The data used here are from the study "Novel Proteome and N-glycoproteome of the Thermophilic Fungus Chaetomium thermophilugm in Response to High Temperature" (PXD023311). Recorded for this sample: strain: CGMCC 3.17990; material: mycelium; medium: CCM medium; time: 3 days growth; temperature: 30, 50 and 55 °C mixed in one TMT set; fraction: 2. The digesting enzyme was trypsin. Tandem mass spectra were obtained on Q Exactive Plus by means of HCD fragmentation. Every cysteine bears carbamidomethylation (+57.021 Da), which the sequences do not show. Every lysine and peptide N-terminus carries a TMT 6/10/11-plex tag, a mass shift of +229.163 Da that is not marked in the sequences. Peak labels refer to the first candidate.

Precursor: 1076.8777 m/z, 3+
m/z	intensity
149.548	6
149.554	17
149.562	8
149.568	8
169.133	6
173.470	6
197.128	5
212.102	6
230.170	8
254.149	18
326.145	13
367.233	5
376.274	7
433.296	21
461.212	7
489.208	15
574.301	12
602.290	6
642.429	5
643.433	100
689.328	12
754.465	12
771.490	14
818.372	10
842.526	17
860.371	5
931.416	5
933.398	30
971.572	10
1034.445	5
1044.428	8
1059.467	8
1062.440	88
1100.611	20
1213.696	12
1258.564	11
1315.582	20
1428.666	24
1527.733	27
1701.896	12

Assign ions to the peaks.
- y1, 376.274
- y2, 433.296
- y4, 643.433
- y5, 771.490
- y6, 842.526
- y7, 971.572
- y8, 1100.611
- y9, 1213.696
- y13, 1701.896
- b4, 574.301
- b5, 689.328
- b6, 818.372
- b7, 933.398
- b8, 1062.440
- b10, 1258.564
- b11, 1315.582
- b12, 1428.666
- b13, 1527.733
- y5-17, 754.465
- b8-18, 1044.428
- a8, 1034.445
- int. PV-28, 169.133
- int. PV, 197.128
- int. PN, 212.102
- int. PVG, 254.149
- int. PNN, 326.145
- int. PVGL, 367.233
- int. PNNY, 489.208
- int. PNNYI, 602.290
- intact tag, 230.170

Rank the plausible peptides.
ASADDEDEPVGLVPNNYIEEAQPIGK
Confidence: confident, 99%